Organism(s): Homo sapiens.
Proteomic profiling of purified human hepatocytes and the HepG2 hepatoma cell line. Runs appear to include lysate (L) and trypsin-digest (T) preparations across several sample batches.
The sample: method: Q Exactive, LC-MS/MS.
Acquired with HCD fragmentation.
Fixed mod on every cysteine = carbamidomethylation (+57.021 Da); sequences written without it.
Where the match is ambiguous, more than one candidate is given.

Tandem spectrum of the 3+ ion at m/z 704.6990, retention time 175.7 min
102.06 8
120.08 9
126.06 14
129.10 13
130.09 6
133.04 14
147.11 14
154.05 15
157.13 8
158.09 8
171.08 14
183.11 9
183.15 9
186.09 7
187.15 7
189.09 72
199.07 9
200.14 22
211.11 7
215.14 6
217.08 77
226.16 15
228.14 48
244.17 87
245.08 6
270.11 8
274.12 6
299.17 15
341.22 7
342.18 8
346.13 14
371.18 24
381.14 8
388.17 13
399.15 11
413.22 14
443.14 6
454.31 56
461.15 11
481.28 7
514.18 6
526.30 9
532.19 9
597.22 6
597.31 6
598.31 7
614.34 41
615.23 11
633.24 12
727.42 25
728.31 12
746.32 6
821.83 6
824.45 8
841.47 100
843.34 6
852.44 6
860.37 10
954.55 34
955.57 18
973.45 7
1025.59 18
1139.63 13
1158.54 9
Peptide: SEEDATLNLNAINLCPLPK (near certain)
PTMs: only the fixed ones
Calculated mass: 2111.0569 Da
Precursor mass error: +8.7 ppm
Backbone bonds with an ion: 16 of 18
Species: Homo sapiens
Marked peaks: 102.06 is immonium E, 129.10 is y1-18, 130.09 is y1-17, 133.04 is immonium C(cam), 147.11 is y1, 158.09 is internal-NA-28, 186.09 is internal-NA, 187.15 is internal-TL-28, 189.09 is a2, 199.07 is b2-18, 200.14 is internal-LN-28, 215.14 is internal-TL, 217.08 is b2, 226.16 is y2-18, 228.14 is internal-LN, 244.17 is y2, 245.08 is internal-ED, 274.12 is internal-LC, 299.17 is internal-LNA, 341.22 is internal-LNL, 342.18 is internal-NLN, 346.13 is b3, 371.18 is internal-LCP, 388.17 is internal-NLC, 413.22 is internal-NLNA, 443.14 is b4-18, 454.31 is y4, 461.15 is b4, 514.18 is b5-18, 532.19 is b5, 597.31 is y5-17, 614.34 is y5, 615.23 is b6-18, 633.24 is b6, 727.42 is y6, 728.31 is b7-18, 746.32 is b7, 841.47 is y7, 843.34 is b8-17, 860.37 is b8, 954.55 is y8, 973.45 is b9, 1025.59 is y9, 1139.63 is y10, 1158.54 is b11